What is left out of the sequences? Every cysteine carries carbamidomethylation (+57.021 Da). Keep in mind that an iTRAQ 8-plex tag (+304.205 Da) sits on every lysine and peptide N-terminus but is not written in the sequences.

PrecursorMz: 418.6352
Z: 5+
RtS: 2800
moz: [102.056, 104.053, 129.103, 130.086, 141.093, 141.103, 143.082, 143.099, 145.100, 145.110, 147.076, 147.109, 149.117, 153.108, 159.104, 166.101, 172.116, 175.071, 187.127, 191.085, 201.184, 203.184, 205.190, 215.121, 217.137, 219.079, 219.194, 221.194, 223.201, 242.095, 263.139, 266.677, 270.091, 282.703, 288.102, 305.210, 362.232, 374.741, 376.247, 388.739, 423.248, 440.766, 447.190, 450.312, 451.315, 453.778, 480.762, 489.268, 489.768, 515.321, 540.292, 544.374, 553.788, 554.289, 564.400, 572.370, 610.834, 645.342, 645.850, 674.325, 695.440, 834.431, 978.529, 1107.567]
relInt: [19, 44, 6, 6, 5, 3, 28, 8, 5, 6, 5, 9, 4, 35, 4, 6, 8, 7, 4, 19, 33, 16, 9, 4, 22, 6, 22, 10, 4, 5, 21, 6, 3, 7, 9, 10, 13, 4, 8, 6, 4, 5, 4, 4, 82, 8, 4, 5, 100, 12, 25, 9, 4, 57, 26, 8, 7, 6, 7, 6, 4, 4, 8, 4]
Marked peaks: 102.056 -> E immonium | 104.053 -> M immonium | 147.076 -> internal SS-CO | 175.071 -> internal SS | 191.085 -> internal SM-CO | 219.079 -> internal SM | 266.677 -> b2++ | 282.703 -> y2++ | 305.210 -> cleaved tag | 376.247 -> b1+ | 388.739 -> b4++ | 423.248 -> b5-H2O++ | 451.315 -> y1+ | 480.762 -> b6-H2O++ | 489.768 -> b6++ | 515.321 -> b2-NH3+ | 554.289 -> b7++ | 564.400 -> y2+ | 610.834 -> b8++ | 645.342 -> b9-H2O++ | 695.440 -> y3+ | 978.529 -> b6+ | 1107.567 -> b7+
Proposed sequence: ARPFSDELSSMIK, 99%
Elemental formula: C78[13C]14H153N23[15N]2O27S | Monoisotopic mass: 2088.1499 Da | Precursor error: -4.9 ppm | Backbone bonds with an ion: 9 of 12 | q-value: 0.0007 | Precursor neutral mass: 2088.140 Da | Order taken from the database: P3-F4, S5-D6

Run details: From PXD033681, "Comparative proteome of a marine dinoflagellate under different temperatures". The sample is from Prorocentrum donghaiense. Recorded for this sample: material: cells; medium: K medium in filtered seawater (30 psu); itraq mix: 19, 22, 25 and 28 °C, two biological replicates each. The digesting enzyme was trypsin. Fragmentation by HCD; spectra measured on Q Exactive.